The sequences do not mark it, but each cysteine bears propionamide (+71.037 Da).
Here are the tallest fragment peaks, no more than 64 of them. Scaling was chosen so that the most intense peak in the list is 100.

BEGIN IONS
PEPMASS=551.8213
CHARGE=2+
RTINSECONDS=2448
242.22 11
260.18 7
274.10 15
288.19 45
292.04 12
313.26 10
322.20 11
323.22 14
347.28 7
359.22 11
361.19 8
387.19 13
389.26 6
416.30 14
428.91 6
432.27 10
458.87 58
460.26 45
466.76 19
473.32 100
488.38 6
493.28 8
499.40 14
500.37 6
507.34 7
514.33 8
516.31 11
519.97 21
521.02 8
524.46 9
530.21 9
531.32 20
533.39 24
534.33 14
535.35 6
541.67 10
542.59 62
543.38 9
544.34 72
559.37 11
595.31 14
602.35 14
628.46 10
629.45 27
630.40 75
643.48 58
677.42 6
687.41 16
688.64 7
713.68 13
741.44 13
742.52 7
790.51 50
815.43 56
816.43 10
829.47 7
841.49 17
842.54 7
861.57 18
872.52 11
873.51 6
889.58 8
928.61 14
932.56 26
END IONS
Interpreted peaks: y2 (288.19); y3 (416.30); y4 (473.32); y5 (544.34); y6 (643.48); y6(2+) (322.20); y7 (790.51); y8 (861.57); y9 (932.56); y9(2+) (466.76); y10(2+) (516.31); b3 (242.22); b4 (313.26); b5 (460.26); b6 (559.37); b7 (630.40); b8 (687.41); b9 (815.43); b10 (928.61); a5 (432.27); a6 (531.32); parent-18(2+) (542.59); b9 13C (816.43)
Call: AVAAFVAGQLR (0.99)
Formula: C50H83N15O13 | Intensity explained: 61% | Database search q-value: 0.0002 | Order not fixed by the main ion series: none

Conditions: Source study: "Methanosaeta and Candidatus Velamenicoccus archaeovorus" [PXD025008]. The sample: run type: fraction series; organism: Methanosaeta and Candidatus Velamenicoccus archaeovorus (enrichment culture); material: cells; medium: methanogenic medium with limonene as carbon source; extract: 10 000 S pellet (10kS cells); fraction: gel slice 02. The enzyme used for digestion was trypsin. Spectra were recorded on LTQ Orbitrap Velos using CID fragmentation. Expect fragment mass errors of up to 0.5 m/z.